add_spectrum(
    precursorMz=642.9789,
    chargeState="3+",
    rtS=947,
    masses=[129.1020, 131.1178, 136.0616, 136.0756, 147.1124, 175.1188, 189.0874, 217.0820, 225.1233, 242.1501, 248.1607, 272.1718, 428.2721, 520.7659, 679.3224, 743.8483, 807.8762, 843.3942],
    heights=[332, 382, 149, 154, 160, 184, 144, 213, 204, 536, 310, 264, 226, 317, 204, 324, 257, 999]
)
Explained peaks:
  175.1188 y1 +R
  272.1718 y2 +P
  428.2721 y3 +R
  520.7659 y10(2+)
  679.3224 y13(2+) +STE
  743.8483 y14(2+) +E
  807.8762 y15(2+) +Q
  843.3942 y16(2+) +A
  242.1501 b2 +LQ
  225.1233 b2-NH3
  189.0874 int. ST
  217.0820 int. ES
Proposed peptide: LQAQESTEGPGTGQDRPR (prob. 90%)
PTMs: none
Molecular formula: C77H127N27O31
Bond coverage: 8 of 17
Species: Mus musculus
Specificity: one end was not made by the enzyme

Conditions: Organism(s): Mus musculus. The sample: material: kidney mitochondrial membranes; genotype: wild type; health: healthy; time: age 4-5 weeks. Digestion was done with trypsin. MS2 spectra: HCD, acquired on Q Exactive HF.